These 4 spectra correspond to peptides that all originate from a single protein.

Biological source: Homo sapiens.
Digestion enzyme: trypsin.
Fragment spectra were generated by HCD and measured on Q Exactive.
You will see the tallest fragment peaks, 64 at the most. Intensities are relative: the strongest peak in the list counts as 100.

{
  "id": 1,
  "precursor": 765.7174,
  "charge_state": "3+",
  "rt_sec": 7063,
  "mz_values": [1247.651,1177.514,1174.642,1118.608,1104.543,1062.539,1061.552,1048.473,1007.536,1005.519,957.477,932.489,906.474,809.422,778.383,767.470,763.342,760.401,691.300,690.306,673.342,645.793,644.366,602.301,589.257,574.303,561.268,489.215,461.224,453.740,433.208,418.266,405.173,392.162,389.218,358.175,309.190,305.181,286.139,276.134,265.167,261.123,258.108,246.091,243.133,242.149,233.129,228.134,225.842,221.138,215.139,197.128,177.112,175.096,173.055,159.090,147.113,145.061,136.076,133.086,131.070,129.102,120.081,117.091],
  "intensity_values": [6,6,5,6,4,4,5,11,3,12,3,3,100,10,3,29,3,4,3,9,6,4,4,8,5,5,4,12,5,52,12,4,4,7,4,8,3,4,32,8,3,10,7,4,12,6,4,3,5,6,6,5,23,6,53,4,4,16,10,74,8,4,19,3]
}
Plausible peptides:
1. (carb)-ELFQEMNIELVPPYMIASK	0.90
Assignments: 147.113 is y1+ +K, 305.181 is y3+ +AS, 418.266 is y4+ +I, 809.422 is y7+ +PYM, 906.474 is y8+ +P, 453.740 is y8++, 173.055 is b1+ +(carb)-E, 286.139 is b2+ +L, 433.208 is b3+ +F, 561.268 is b4+ +Q, 690.306 is b5+ +E, 1048.473 is b8+ +MNI, 1177.514 is b9+ +E, 129.102 is y1-H2O+, 145.061 is a1+, 197.128 is int VP, 215.139 is int IE-CO, 228.134 is int NI, 233.129 is int PY-CO, 243.133 is int IE, 246.091 is int MN, 258.108 is int QE, 261.123 is int PY, 276.134 is int FQ, 358.175 is int PPY, 389.218 is int LFQ, 392.162 is int PYM, 405.173 is int FQE, 489.215 is int PPYM, 602.301 is int PPYMI, 673.342 is int PPYMIA, 120.081 is imm F, 136.076 is imm Y

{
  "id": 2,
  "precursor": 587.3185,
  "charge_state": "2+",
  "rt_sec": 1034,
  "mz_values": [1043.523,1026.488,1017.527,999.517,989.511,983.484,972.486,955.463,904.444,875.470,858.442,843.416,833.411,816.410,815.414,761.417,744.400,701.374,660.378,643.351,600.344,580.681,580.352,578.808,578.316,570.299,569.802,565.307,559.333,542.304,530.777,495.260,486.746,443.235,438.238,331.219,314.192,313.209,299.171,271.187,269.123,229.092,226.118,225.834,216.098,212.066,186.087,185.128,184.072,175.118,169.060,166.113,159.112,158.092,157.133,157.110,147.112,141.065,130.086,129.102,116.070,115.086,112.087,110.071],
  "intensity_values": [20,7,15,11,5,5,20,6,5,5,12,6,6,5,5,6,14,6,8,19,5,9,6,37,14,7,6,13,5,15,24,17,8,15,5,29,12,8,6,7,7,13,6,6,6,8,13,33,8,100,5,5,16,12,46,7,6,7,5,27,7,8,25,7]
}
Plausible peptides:
1. IANNTTVERR	0.99
Assignments: 175.118 is y1+ +R, 331.219 is y2+ +R, 559.333 is y4+ +VE, 660.378 is y5+ +T, 761.417 is y6+ +T, 875.470 is y7+ +N, 438.238 is y7++, 989.511 is y8+ +N, 495.260 is y8++, 530.777 is y9++ +A, 185.128 is b2+ +IA, 299.171 is b3+ +N, 843.416 is b8+, 999.517 is b9+ +R, 157.110 is y1-H2O+, 158.092 is y1-NH3+, 313.209 is y2-H2O+, 314.192 is y2-NH3+, 443.235 is y3-NH3+, 542.304 is y4-NH3+, 643.351 is y5-NH3+, 744.400 is y6-NH3+, 858.442 is y7-NH3+, 972.486 is y8-NH3+, 486.746 is y8-NH3++, 1043.523 is y9-NH3+, 157.133 is a2+, 578.316 is precursor-H2O++, 578.808 is precursor-NH3++, 186.087 is int AN, 216.098 is int NT, 229.092 is int NN, 112.087 is imm R-NH3

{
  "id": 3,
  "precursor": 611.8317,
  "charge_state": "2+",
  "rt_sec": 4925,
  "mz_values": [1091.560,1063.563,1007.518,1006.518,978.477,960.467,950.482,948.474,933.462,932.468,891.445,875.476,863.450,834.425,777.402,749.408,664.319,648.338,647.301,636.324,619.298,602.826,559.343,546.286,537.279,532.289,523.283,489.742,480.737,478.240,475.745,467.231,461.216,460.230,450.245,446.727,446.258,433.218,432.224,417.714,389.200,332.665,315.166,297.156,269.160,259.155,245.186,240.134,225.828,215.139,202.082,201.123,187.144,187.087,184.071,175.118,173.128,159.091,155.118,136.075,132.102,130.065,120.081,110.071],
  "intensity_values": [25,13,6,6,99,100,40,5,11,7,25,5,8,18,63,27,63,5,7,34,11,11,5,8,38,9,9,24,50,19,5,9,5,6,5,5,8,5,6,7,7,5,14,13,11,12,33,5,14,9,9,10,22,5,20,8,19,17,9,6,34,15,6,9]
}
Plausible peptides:
1. RFSSWIGGSIL	0.99
Assignments: 132.102 is y1+ +L, 245.186 is y2+ +I, 446.258 is y5+ +GGS, 559.343 is y6+ +I, 478.240 is b4+, 664.319 is b5+ +W, 332.665 is b5++, 777.402 is b6+ +I, 389.200 is b6++, 834.425 is b7+ +G, 417.714 is b7++, 891.445 is b8+ +G, 978.477 is b9+ +S, 489.742 is b9++, 1091.560 is b10+ +I, 546.286 is b10++, 460.230 is b4-H2O+, 461.216 is b4-NH3+, 960.467 is b9-H2O+, 480.737 is b9-H2O++, 537.279 is b10-H2O++, 450.245 is a4+, 636.324 is a5+, 749.408 is a6+, 863.450 is a8+, 950.482 is a9+, 1063.563 is a10+, 602.826 is precursor-H2O++, 173.128 is int SI-CO, 184.071 is int GGS-H2O, 201.123 is int SI, 202.082 is int GGS, 315.166 is int IGGS, 120.081 is imm F, 159.091 is imm W

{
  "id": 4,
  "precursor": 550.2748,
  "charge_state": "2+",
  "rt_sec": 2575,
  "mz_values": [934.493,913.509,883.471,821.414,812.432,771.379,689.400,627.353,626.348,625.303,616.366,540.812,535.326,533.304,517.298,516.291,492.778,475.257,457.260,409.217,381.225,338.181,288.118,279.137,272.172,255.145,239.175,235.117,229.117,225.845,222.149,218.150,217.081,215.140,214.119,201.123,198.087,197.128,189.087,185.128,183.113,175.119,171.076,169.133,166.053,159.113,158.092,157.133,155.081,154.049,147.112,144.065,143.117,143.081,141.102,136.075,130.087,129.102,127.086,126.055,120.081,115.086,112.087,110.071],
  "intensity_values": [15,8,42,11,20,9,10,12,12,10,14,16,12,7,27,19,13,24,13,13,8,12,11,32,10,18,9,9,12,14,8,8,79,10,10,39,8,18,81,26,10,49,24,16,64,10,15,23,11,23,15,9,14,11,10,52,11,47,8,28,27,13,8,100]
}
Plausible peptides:
1. SEASLHPVLM(ox)	0.98
Assignments: 166.053 is y1+ +M(ox), 279.137 is y2+ +L, 475.257 is y4+ +PV, 812.432 is y7+ +SLH, 883.471 is y8+ +A, 217.081 is b2+ +SE, 288.118 is b3+ +A, 821.414 is b8+, 934.493 is b9+ +L, 215.140 is y2-CH4SO+, 189.087 is a2+, 338.181 is int SLH, 409.217 is int ASLH, 110.071 is imm H

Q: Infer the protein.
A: Actin-like protein 6A (ACTL6A, O96019).

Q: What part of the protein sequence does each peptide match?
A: SEASLHPVLM (113-122), ELFQEMNIELVPPYMIASK (208-226), IANNTTVERR (381-390), RFSSWIGGSIL (390-400).

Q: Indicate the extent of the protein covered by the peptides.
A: Residues covered: 49; residues in the protein: 429; coverage: 11%.